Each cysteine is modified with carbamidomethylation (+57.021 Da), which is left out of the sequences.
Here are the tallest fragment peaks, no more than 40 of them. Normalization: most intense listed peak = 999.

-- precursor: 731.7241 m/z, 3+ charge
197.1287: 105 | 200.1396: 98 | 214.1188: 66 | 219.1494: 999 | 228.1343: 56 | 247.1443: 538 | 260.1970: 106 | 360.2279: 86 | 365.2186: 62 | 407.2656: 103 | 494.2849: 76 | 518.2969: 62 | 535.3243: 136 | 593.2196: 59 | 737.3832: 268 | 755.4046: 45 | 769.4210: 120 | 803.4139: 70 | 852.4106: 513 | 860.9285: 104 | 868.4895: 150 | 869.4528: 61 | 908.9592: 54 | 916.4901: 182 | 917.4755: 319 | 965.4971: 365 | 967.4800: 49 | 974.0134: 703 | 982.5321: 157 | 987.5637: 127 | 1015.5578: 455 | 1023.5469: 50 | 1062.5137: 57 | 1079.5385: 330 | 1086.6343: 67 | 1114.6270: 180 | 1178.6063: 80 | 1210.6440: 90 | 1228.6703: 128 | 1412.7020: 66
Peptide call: FVILDRDGVVNLDSDQFIK
Conf.: 99%
PTMs: none
Calculated monoisotopic mass: 2192.1477 Da
Matched intensity: 87%
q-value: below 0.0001
Protein's organism: Cupriavidus necator
Measured neutral mass: 2192.150 Da
Residues the ladder does not order: R6-G8, S14-D15, I18-K19
Peak labels:
| m/z | ion |
|---|---|
| 200.1396 | internal NL-CO |
| 214.1188 | internal VN |
| 219.1494 | a2 |
| 228.1343 | internal NL |
| 247.1443 | b2 |
| 260.1970 | y2 |
| 360.2279 | b3 |
| 407.2656 | y3 |
| 518.2969 | y4-NH3 |
| 535.3243 | y4 |
| 737.3832 | y6 |
| 803.4139 | y14 2+ |
| 852.4106 | y7 |
| 860.9285 | y15 2+ |
| 908.9592 | y16-NH3 2+ |
| 916.4901 | b8 |
| 917.4755 | y16 2+ |
| 965.4971 | y8 |
| 967.4800 | b17 2+ |
| 974.0134 | y17 2+ |
| 987.5637 | a9 |
| 1015.5578 | b9 |
| 1023.5469 | y18 2+ |
| 1062.5137 | y9-NH3 |
| 1079.5385 | y9 |
| 1086.6343 | a10 |
| 1114.6270 | b10 |
| 1178.6063 | y10 |
| 1228.6703 | b11 |

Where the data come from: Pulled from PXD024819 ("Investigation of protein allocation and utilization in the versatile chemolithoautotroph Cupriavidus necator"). The sample was taken from Cupriavidus necator H16. The sample: strain: H16 (DSM 428); genome: GCA_000009285.2; material: whole cells; setting: chemostat steady state; medium: minimal medium, ammonium limitation (fructose carbon source); dilution rate: 0.25 per hour. The proteins were cleaved with trypsin. Fragmentation was carried out by HCD, with Q Exactive HF as the instrument.